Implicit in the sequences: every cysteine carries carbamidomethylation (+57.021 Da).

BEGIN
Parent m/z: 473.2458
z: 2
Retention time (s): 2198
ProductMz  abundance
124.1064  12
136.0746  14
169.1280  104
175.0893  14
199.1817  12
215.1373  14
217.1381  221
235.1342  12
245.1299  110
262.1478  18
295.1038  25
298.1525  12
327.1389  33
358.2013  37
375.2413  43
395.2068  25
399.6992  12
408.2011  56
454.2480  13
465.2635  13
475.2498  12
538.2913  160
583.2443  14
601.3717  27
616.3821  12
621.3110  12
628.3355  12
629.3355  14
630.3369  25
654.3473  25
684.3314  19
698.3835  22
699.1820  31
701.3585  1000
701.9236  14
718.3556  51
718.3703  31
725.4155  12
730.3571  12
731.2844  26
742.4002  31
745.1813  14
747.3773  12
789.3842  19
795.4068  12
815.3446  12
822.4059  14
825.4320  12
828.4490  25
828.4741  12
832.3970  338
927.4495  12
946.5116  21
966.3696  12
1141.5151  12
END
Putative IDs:
#1 IMYYLSR (99%)
Calculated mass: 944.4790 Da | Matched intensity: 70% | Bond coverage: 5 of 6 | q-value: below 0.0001 | From protein: Flavin-containing monooxygenase 5 (Fmo5, P97872) | Location: 240-246 | Species: Mus musculus
Peak labels:
| m/z | ion |
|---|---|
| 136.07 | imm(Y) |
| 217.14 | a2 |
| 245.13 | b2 |
| 262.15 | y2 |
| 358.20 | y3-NH3 |
| 375.24 | y3 |
| 408.20 | b3 |
| 538.29 | y4 |
| 684.33 | b5 |
| 701.36 | y5 |
| 832.40 | y6 |

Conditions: The sample was obtained from Mus musculus. Digested with trypsin. Data acquired on TripleTOF 5600.